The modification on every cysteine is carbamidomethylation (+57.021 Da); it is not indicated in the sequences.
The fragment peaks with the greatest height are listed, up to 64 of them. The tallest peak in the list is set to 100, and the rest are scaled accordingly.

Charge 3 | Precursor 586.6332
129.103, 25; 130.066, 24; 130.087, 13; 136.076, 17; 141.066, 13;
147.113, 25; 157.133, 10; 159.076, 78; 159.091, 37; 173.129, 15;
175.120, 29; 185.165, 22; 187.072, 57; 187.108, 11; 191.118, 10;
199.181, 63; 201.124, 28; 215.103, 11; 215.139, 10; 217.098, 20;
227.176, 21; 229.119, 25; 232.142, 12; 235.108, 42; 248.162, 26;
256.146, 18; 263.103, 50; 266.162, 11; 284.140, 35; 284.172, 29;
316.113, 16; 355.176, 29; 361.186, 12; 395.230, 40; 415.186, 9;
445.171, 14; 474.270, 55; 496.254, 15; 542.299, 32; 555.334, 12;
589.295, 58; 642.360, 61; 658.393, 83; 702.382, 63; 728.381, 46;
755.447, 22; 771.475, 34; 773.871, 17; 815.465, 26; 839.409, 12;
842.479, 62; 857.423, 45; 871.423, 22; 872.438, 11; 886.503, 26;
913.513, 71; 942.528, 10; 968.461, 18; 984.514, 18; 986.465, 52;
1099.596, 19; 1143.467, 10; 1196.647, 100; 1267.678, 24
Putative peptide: FDVEAPWASLSATVHK
Posterior probability: 0.99
Modifications: none
Formula: C81H120N20O24
Mass error: -0.4 ppm
Matched intensity: 33%
Bonds covered: 11 of 15
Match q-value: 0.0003
Protein: UvrABC system protein A (uvrA, A0A7H8UA50)
Protein positions: 330-345
Organism: Enterobacter cloacae
Annotation:
y1-18	129.103
y1-17	130.087
y1	147.113
imm(W)	159.091
a2	235.108
b2	263.103
y2-18	266.162
y2	284.172
int(APW)	355.176
int(DVEA)	415.186
y5	555.334
y6	642.360
y7	755.447
y8	842.479
y9	913.513
y10	1099.596
y11	1196.647
y12	1267.678

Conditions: The sample was obtained from Enterobacter cloacae. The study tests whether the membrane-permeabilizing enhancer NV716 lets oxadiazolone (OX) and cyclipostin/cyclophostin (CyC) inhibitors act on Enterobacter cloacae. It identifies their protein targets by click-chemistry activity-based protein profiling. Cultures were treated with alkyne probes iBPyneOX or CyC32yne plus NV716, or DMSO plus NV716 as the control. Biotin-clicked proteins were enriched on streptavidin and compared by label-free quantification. Sample details: strain: ATCC 23355; material: cell lysate; extract: streptavidin enrichment of click-labelled proteins. Peptides were generated by digestion with trypsin. Acquired on Q Exactive Plus. The peak lists were processed by MaxQuant, which moves fragments of known charge to their 1+ m/z.